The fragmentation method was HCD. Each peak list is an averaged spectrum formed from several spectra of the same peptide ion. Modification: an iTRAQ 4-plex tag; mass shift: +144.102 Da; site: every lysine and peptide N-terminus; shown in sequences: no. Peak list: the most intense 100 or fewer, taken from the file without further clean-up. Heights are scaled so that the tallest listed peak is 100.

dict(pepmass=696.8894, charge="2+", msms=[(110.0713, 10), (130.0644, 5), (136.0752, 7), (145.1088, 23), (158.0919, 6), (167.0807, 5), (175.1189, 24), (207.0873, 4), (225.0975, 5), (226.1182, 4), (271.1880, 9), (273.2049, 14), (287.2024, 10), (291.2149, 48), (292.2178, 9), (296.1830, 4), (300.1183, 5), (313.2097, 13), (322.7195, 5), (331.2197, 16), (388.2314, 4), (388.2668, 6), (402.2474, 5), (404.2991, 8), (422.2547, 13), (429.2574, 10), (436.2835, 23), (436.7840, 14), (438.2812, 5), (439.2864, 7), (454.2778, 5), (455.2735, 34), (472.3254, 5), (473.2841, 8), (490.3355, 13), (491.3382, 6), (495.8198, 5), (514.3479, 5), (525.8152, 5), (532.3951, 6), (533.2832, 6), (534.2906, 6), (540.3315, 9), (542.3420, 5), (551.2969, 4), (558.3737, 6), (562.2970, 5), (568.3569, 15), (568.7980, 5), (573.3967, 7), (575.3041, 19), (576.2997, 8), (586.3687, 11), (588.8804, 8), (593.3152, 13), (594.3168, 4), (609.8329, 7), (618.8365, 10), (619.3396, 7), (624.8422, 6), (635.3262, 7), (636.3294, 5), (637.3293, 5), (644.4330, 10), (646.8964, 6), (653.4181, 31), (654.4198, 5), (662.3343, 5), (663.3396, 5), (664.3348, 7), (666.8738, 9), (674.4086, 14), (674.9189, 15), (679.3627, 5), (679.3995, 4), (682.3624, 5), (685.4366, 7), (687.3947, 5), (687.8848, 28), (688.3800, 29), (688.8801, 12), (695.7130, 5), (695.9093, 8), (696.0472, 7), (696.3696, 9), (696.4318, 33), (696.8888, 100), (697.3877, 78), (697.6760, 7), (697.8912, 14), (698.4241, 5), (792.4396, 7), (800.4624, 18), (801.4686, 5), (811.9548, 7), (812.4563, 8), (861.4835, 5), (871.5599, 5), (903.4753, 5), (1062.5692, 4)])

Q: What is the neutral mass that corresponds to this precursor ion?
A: With 1.00728 as the proton mass, (m/z − 1.00728) × 2 = 1391.764 Da.

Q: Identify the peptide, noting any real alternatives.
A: VQTIVDFDRR
Assignment confidence: 99%

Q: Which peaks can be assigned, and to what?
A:
| m/z | ion |
|---|---|
| 175.1189 | y1 |
| 331.2197 | y2 |
| 593.3152 | y4 |
| 575.3041 | y9++ |
| 473.2841 | b3 |
| 586.3687 | b4 |
| 685.4366 | b5 |
| 800.4624 | b6 |
| 609.8329 | b9++ |
| 158.0919 | y1-NH3 |
| 313.2097 | y2-H2O |
| 903.4753 | y7-NH3 |
| 455.2735 | b3-H2O |
| 568.3569 | b4-H2O |
| 558.3737 | a4 |
| 687.8848 | precursor-H2O++ |
| 688.3800 | precursor-NH3++ |
| 696.8888 | precursor++ |
| 145.1088 | whole tag |
| 594.3168 | y4 isotope |
| 688.8801 | precursor-NH3++ isotope |
| 697.3877 | precursor++ isotope |
| 697.8912 | precursor++ 2nd isotope |
| 801.4686 | b6 isotope |

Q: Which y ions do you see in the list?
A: y1, y2, y4 and y9.

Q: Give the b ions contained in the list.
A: b3, b4, b5, b6 and b9.

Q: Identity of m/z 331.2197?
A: Peak m/z 331.2197 -> y2: the last 2 residues (RR), charge 1+.